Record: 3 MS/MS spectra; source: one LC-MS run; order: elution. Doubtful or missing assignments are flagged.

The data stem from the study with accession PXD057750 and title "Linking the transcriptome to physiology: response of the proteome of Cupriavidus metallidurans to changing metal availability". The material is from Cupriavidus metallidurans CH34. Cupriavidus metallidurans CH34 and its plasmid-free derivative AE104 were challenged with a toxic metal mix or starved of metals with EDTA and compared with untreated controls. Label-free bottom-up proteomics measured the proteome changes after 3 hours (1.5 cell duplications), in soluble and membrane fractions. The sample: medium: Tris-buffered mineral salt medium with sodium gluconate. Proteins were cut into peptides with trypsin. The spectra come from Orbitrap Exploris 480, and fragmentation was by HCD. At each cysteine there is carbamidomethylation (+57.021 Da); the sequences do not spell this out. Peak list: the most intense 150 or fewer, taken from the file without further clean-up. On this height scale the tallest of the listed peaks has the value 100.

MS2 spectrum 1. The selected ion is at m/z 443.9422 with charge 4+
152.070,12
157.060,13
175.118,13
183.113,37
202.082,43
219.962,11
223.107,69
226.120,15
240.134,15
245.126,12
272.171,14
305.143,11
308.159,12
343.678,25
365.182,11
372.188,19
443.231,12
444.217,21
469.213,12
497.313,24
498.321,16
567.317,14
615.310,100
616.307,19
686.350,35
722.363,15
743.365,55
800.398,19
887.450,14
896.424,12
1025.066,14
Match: no confident match

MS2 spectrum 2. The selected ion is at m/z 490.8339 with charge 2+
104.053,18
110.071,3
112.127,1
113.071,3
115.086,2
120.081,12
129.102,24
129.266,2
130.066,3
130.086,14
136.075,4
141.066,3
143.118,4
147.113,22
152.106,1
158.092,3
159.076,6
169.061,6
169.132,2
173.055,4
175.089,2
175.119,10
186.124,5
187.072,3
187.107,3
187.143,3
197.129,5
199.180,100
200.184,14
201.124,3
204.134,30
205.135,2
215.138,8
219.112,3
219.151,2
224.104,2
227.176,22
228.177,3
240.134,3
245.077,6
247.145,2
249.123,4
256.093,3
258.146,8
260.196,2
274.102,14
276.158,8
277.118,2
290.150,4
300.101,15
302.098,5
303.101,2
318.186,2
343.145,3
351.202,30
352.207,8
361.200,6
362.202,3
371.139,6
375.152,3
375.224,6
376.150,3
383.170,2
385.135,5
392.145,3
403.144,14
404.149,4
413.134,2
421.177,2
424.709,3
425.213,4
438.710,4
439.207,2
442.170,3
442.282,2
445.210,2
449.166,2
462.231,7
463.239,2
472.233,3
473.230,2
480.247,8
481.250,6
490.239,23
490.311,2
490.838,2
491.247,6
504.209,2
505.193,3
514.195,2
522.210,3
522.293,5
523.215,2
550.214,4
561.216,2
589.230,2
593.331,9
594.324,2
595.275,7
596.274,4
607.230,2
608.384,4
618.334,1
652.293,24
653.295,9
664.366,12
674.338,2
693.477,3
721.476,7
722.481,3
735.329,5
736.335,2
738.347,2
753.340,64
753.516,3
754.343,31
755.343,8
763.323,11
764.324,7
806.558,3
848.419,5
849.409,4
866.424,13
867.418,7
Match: no reliable match

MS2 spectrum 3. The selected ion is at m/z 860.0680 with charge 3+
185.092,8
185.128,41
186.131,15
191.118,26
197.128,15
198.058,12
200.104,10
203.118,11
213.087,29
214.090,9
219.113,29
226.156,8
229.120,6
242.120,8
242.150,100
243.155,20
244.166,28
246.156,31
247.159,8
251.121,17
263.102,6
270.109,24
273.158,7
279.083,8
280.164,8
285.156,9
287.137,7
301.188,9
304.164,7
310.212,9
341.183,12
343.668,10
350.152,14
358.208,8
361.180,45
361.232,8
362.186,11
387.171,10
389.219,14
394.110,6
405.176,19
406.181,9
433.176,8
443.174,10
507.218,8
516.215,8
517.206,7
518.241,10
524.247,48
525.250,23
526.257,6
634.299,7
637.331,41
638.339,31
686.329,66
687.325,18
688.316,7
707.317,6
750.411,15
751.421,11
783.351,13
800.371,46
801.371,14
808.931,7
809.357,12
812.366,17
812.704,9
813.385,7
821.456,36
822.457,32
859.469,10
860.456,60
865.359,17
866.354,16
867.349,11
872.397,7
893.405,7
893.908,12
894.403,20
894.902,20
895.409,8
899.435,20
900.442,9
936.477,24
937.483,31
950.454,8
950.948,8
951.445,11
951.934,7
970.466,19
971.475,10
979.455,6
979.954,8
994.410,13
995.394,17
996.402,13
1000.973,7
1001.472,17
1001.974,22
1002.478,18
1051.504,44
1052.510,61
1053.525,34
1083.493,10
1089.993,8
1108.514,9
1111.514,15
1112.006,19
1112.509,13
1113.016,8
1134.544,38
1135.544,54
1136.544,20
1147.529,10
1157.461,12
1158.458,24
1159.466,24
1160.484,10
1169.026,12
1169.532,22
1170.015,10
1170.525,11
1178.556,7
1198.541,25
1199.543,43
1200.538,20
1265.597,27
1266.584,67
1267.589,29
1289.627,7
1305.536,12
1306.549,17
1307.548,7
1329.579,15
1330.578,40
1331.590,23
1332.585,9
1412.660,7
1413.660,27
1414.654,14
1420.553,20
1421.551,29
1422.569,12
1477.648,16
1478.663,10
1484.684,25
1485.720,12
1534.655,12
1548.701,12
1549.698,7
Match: not identified